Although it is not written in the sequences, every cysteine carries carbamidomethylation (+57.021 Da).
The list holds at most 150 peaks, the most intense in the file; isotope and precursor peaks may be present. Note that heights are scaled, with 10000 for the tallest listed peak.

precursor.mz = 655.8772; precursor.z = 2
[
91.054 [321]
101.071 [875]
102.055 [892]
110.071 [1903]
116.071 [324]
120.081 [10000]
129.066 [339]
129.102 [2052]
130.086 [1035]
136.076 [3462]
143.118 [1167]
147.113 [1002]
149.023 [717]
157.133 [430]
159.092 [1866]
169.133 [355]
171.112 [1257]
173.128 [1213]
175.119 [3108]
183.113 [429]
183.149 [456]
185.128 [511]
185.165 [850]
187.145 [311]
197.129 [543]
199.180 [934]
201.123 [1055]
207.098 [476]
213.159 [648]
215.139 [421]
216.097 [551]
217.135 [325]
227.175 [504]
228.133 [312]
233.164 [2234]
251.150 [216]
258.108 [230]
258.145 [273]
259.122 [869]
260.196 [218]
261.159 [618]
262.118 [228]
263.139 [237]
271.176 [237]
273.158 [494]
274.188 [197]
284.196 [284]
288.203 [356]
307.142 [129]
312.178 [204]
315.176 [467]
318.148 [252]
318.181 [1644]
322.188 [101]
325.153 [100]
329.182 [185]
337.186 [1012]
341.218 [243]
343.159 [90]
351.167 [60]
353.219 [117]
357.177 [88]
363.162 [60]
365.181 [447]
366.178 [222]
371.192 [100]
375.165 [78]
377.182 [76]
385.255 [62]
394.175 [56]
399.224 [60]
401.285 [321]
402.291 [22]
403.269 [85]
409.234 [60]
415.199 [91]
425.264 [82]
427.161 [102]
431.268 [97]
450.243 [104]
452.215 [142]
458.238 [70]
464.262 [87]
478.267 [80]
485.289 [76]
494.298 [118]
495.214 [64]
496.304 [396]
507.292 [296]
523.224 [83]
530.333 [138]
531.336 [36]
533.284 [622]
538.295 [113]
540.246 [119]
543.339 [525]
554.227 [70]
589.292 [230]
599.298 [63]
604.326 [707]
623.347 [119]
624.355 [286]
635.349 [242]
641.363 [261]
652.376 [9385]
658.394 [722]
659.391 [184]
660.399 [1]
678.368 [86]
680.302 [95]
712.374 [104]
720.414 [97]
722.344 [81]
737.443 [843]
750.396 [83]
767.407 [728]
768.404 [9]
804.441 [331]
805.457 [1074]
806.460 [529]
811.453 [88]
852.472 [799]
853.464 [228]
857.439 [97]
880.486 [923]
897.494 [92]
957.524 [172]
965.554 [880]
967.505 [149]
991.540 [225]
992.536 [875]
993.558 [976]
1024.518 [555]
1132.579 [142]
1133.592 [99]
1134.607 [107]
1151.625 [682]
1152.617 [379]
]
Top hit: GLFIIDPN(-nh3)GILR
Confidence: moderate, 70%
Other possibilities: something unlisted - very low, 30%
Ion assignments: imm. F 120.081 | y6 652.376 | y1 175.119 | b3 318.181 | b2 171.112 | a2 143.118 | y8 880.486 | y7 767.407 | internal-PN(-nh3)GI 365.181 | y2 288.203 | y3 401.285 | internal-GIL 284.196 | b6-18 641.363 | y6-17 635.349 | y2-17 271.176 | y5-17 538.295 | b4 431.268 | a4 403.269 | internal-PN(-nh3)GIL 478.267 | y3 13C 402.291 | y7 13C 768.404

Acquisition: The sample under study is from Schistosoma mansoni. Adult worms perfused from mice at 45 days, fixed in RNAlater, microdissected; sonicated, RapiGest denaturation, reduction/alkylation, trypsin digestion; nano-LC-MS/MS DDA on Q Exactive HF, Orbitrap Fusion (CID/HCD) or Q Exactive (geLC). Sample conditions: material: male posterior third (back end); time: adult, 45 days after mouse infection; sex: male. Digestion protease: trypsin.